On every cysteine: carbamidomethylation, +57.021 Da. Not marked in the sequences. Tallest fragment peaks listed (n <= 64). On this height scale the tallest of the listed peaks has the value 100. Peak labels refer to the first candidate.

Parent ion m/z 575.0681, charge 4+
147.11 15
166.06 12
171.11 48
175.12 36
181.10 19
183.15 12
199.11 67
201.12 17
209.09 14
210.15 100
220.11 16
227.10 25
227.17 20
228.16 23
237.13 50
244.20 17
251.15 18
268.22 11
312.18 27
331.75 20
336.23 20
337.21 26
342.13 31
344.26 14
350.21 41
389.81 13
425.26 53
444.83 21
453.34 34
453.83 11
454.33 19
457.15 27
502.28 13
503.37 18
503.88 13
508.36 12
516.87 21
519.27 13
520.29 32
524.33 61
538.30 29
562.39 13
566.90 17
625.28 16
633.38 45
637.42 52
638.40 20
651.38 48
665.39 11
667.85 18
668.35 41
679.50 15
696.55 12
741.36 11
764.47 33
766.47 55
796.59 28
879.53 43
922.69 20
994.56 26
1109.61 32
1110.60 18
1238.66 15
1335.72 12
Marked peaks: 171.11 (PT-CO internal), 175.12 (y1), 181.10 (PT-H2O internal), 199.11 (PT internal), 201.12 (SL internal), 209.09 (PE-H2O internal), 227.10 (PE internal), 227.17 (LL internal), 237.13 (b2), 251.15 (HI internal), 312.18 (y2), 342.13 (PED internal), 350.21 (b3), 425.26 (y3), 520.29 (b5-H2O), 524.33 (y4), 538.30 (b5), 633.38 (b6-H2O), 637.42 (y5), 651.38 (b6), 668.35 (y11^2), 764.47 (b7), 766.47 (y6), 879.53 (y7), 994.56 (y8), 1109.61 (y9), 1238.66 (y10)
Call: VHITSLLPTPEDN[Deamidated]LEIVLHR - strong
Formula: C103H169N27O32 | Theoretical neutral mass: 2296.2427 Da | Precursor error: +0.3 ppm | Protein match: Glycodelin (PAEP, P09466) | Residues: 59-78 | Precursor neutral mass: 2296.243 Da | Order not shown by the fragments: V1-H2, T4-S5, P8-T9

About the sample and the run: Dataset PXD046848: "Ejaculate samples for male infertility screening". The sample was prepared from Homo sapiens. The study compares the proteome of whole ejaculate with the proteomes of seminal plasma and spermatozoa separated from the same ejaculate. The aim is to judge whether ejaculate can serve as a simple specimen for protein markers of male fertility. Semen came from three healthy normozoospermic fertile donors; each fraction was measured by label-free shotgun proteomics with technical replicate injections. Sample details: material: seminal plasma; clinical group: healthy normozoospermic fertile. The digesting enzyme was trypsin. Tandem mass spectra were obtained on Q Exactive HF.